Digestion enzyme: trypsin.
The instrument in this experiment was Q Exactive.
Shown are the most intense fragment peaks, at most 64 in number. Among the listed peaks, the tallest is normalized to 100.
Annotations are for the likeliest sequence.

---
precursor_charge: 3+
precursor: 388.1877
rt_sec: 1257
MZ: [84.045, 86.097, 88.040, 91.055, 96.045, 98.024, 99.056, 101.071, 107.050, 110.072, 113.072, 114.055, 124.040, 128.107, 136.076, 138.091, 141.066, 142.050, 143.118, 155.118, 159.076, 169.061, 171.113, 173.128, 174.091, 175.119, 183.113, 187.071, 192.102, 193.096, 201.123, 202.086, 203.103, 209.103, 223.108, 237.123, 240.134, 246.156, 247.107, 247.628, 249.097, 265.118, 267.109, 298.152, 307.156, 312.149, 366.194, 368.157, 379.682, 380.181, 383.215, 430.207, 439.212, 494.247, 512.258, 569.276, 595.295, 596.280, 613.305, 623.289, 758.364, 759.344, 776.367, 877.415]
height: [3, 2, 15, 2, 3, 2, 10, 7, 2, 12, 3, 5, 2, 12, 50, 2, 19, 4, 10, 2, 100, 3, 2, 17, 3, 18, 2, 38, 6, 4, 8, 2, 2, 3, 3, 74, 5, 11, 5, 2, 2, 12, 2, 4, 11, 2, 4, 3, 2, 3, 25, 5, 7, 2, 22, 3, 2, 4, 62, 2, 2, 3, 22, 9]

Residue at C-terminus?
Arginine, written R.

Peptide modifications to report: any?
Modifications to report: none.

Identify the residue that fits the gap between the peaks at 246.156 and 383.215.
Observed difference: 137.059. Matching residue: histidine (H). Residue mass: 137.059.

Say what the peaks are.
175.119: y1 +R, 246.156: y2 +A, 383.215: y3 +H, 512.258: y4 +E, 613.305: y5 +T, 307.156: y5^2+, 776.367: y6 +Y, 877.415: y7 +T, 439.212: y7^2+, 187.071: b2 +DA, 494.247: y4-18, 247.628: y4-18^2+, 595.295: y5-18, 596.280: y5-17, 298.152: y5-18^2+, 758.364: y6-18, 759.344: y6-17, 379.682: y6-18^2+, 430.207: y7-18^2+, 169.061: b2-18, 88.040: a1, 159.076: a2, 143.118: AV-28 internal, 171.113: AV internal, 173.128: VT-28 internal, 183.113: VT-18 internal, 201.123: VT internal, 209.103: HA internal, 237.123: TY-28 internal, 247.107: TY-18 internal, 249.097: EH-18 internal, 265.118: TY internal, 267.109: EH internal, 368.157: TEH internal, 84.045: immonium E-18, 110.072: immonium H, 136.076: immonium Y

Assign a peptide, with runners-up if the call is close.
* DAVTYTEHAR | 0.99

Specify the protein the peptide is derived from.
Histone H4 (PANT1444_LOCUS17313, A0A7S0NAG5), residues 69 to 78.

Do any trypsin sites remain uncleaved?
Count: 0.